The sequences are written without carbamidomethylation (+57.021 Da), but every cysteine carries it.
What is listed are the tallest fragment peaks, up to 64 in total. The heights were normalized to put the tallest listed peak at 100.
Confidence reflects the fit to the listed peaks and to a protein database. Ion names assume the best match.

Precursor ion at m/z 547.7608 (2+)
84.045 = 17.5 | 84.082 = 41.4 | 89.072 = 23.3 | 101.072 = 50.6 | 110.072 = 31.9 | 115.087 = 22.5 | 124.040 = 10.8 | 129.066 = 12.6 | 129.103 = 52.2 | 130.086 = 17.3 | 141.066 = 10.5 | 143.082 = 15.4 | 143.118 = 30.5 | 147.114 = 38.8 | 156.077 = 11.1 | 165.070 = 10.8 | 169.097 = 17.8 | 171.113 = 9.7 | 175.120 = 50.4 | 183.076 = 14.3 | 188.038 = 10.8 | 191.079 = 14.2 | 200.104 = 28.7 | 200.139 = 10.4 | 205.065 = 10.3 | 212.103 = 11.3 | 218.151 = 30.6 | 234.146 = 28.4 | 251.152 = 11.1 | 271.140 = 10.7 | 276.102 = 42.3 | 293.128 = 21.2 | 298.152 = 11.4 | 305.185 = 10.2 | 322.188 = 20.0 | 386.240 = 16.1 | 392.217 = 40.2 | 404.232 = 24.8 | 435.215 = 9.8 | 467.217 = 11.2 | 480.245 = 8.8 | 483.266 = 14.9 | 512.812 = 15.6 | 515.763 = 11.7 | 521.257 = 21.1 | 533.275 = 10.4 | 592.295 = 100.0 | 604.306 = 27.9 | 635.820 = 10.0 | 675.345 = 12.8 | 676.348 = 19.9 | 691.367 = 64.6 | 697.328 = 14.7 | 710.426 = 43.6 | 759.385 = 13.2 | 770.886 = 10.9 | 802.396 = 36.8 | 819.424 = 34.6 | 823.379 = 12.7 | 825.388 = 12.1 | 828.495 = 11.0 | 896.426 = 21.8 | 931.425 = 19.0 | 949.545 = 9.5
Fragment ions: y_1 +K at 147.11, y_2 +S at 234.15, y_3 +A at 305.19, y_4 +S at 392.22, y_5 +E at 521.26, y_6 +A at 592.30, y_7 +V at 691.37, y_8 +Q at 819.42, b_2 +AG at 129.07, b_3 +M(+15.99) at 276.10, y_1-18 at 129.10, y_1-17 at 130.09, y_8-17 at 802.40, b_3-64 at 212.10, a_2 at 101.07, precursor-64^2 at 515.76, imm E-18 at 84.05, imm K-17 at 84.08
Rank 1: AGM(+15.99)QVAESASK (prob. 99%)
Calculated mass: 1093.5074 Da
Cleavages seen: 9 of 10
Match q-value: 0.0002
Source protein: Gamma-aminobutyraldehyde dehydrogenase (prr2, A0ABY3Z2F9)
Species: Streptomyces rimosus

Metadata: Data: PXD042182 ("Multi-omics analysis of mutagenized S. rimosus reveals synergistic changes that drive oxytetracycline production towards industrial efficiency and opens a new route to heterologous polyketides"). Organism of origin: Streptomyces rimosus subsp. rimosus. Conditions of this sample: material: cells. enzyme=trypsin. Acquisition was done on Q Exactive HF. These are deconvoluted peaks, so an ion of higher charge, the precursor included, can appear at its 1+ m/z.